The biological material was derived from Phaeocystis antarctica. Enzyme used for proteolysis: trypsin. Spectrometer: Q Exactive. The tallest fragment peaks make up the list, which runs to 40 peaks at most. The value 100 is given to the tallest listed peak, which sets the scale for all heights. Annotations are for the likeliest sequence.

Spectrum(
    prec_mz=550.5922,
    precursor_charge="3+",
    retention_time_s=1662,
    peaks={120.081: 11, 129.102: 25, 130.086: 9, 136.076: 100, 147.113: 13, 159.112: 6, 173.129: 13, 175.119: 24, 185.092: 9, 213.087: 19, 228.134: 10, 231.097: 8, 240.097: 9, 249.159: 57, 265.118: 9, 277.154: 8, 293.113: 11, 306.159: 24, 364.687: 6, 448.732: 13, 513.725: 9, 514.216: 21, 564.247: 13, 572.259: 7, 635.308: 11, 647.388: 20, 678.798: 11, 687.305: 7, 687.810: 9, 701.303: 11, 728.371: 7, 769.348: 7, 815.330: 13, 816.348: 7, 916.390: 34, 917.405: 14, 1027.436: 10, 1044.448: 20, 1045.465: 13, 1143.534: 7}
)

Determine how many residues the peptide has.
Peptide length = 13 residues.

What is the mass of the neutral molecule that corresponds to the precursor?
The expression (m/z − 1.00728) × 3 evaluates to 1648.755 Da.

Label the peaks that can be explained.
175.12 [y1] | 306.16 [y2] | 564.25 [y4] | 701.30 [y5] | 916.39 [y7] | 1044.45 [y8] | 1143.53 [y9] | 572.26 [y9^2+] | 687.31 [y11^2+] | 277.15 [b2] | 1027.44 [y8-NH3] | 513.73 [y8-H2O^2+] | 514.22 [y8-NH3^2+] | 678.80 [y11-NH3^2+] | 249.16 [a2] | 213.09 [int. ET-H2O] | 228.13 [int. VQ] | 231.10 [int. ET] | 265.12 [int. YE-CO] | 293.11 [int. YE] | 136.08 [Imm-Y] | 687.81 [y11^2+ 13C]

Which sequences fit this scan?
LYETVQTNHEEMR - 99%

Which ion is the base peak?
m/z: 136.076 | Ion: Imm-Y | Description: the immonium ion of tyrosine

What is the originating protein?
KIF-binding protein (PANT1444_LOCUS9557, A0A7S0EKB2), residues 37 to 49.

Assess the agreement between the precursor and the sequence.
Expected m/z 550.5911; deviation +2.0 ppm.

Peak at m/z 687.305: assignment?
The ion y11^2+ accounts for m/z 687.305: the last 11 residues (ETVQTNHEEMR), charge 2+.